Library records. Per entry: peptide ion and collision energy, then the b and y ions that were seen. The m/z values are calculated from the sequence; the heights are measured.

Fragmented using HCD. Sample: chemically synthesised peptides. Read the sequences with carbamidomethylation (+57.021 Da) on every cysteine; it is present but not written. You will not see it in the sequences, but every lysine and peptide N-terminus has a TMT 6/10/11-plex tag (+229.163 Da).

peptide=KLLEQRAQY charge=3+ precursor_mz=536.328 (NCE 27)
182.081 200 y1; 294.218 330 b1²⁺; 310.140 80 y2; 350.760 270 b2²⁺; 407.302 410 b3²⁺; 471.823 999 b4²⁺;
613.903 80 b6²⁺; 649.421 120 b7²⁺; 665.337 460 y5; 713.451 70 b8²⁺; 794.379 220 y6; 907.463 130 y7;
1020.547 130 y8

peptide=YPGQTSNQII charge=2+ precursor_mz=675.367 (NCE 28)
132.102 38 y1; 245.186 384 y2; 373.245 38 y3; 393.234 845 b1; 547.308 115 b3; 776.414 615 b5;
863.446 538 b6; 957.500 115 y9; 977.489 423 b7; 1105.548 999 b8

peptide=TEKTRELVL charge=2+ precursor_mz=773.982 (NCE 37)
231.170 180 y2; 331.218 397 b1; 344.254 72 y3; 460.260 361 b2; 537.837 530 b5²⁺; 544.355 349 y7²⁺;
602.359 759 b6²⁺; 608.877 60 y8²⁺; 629.398 205 y5; 658.901 987 b7²⁺; 708.435 999 b8²⁺; 730.446 241 y6;
817.518 108 b3; 918.566 96 b4; 1087.704 277 y7; 1216.746 289 y8

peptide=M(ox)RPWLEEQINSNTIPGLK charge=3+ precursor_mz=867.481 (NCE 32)
322.221 140 y4²⁺; 376.276 100 y1; 378.763 10 y5²⁺; 486.308 10 y7²⁺; 489.360 40 y2; 529.786 10 b6²⁺;
546.381 80 y3; 594.308 20 b7²⁺; 643.434 999 y4; 658.337 80 b8²⁺; 714.879 50 b9²⁺; 756.518 60 y5;
771.900 60 b10²⁺; 815.416 40 b11²⁺; 857.566 30 y6; 872.438 90 b12²⁺; 922.962 140 b13²⁺; 971.609 10 y7;
979.504 50 b14²⁺; 1058.641 30 y8; 1172.684 20 y9; 1187.608 10 b7; 1315.667 10 b8

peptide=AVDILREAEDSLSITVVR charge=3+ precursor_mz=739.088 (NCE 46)
175.119 639 y1; 274.187 100 y2; 301.207 210 b1; 373.256 60 y3; 400.276 200 b2; 449.290 50 b6²⁺;
474.303 100 y4; 515.303 999 b3; 613.851 90 b9²⁺; 628.387 390 b4; 671.364 490 b10²⁺; 674.420 120 y6;
714.880 210 b11²⁺; 741.471 130 b5; 771.422 50 b12²⁺; 787.504 40 y7; 814.938 160 b13²⁺; 874.536 250 y8;
989.563 60 y9; 1189.642 60 y11; 1318.685 50 y12

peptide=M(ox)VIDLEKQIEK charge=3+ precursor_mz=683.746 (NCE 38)
376.276 480 y1; 377.206 150 b1; 476.274 60 b2; 505.318 330 y2; 552.363 440 y5²⁺; 589.358 30 b3;
616.884 80 y6²⁺; 618.402 270 y3; 652.388 70 b7²⁺; 673.426 999 y7²⁺; 704.385 110 b4; 716.418 50 b8²⁺;
730.940 190 y8²⁺; 746.461 210 y4; 772.960 70 b9²⁺; 787.482 230 y9²⁺; 837.016 330 y10²⁺

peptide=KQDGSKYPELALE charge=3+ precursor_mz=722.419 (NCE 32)
148.060 216 y1; 261.145 297 y2; 294.218 54 b1²⁺; 358.247 54 b2²⁺; 415.760 999 b3²⁺; 444.271 27 b4²⁺;
487.787 54 b5²⁺; 587.428 54 b1; 666.416 189 b6²⁺; 671.361 81 y6; 747.948 297 b7²⁺; 830.514 81 b3;
860.995 324 b9²⁺; 917.538 243 b10²⁺; 953.056 324 b11²⁺; 1009.598 27 b12²⁺; 1335.736 54 y10